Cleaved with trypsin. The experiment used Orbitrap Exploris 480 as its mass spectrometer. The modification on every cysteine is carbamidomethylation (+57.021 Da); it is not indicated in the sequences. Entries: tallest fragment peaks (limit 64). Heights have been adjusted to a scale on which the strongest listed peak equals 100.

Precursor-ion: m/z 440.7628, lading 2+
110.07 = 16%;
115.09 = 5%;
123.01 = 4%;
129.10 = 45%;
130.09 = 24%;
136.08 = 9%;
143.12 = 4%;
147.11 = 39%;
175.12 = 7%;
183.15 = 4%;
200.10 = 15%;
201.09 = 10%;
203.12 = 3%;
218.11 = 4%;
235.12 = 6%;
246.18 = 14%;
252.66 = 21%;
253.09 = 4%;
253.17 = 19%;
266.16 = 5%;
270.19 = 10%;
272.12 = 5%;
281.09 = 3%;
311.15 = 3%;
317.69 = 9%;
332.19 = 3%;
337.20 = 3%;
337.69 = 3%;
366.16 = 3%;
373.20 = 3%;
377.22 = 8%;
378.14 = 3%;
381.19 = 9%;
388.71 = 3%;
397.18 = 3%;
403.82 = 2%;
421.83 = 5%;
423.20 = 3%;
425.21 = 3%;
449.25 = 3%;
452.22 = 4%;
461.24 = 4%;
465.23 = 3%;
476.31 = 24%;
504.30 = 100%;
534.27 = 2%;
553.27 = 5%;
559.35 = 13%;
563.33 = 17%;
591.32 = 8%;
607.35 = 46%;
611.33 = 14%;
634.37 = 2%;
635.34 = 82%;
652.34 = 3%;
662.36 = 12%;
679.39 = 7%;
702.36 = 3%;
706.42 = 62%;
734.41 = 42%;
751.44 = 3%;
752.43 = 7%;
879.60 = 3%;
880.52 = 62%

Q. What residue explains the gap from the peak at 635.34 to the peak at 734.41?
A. Here the gap is 99.07, a match for valine (V) with its residue mass of 99.07.

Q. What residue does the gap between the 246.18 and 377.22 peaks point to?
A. Measured gap 131.04 versus residue mass 131.04: a match to methionine (M).

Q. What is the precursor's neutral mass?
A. 879.511 Da; that is (m/z − 1.00728) times 2.

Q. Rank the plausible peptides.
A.
- IRPHMVK | strong, 90%

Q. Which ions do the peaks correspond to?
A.
- y1, 147.11
- y2, 246.18
- y3, 377.22
- y5, 611.33
- b2, 270.19
- b4, 504.30
- b4 2+, 252.66
- b5, 635.34
- b6, 734.41
- y1-H2O, 129.10
- y1-NH3, 130.09
- b2-NH3, 253.17
- a4, 476.31
- a5, 607.35
- a6, 706.42
- p, 880.52
- internal PH, 235.12
- internal PHM, 366.16
- internal PHMV, 465.23
- imm(H), 110.07

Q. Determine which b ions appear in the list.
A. b2, b4, b5 and b6.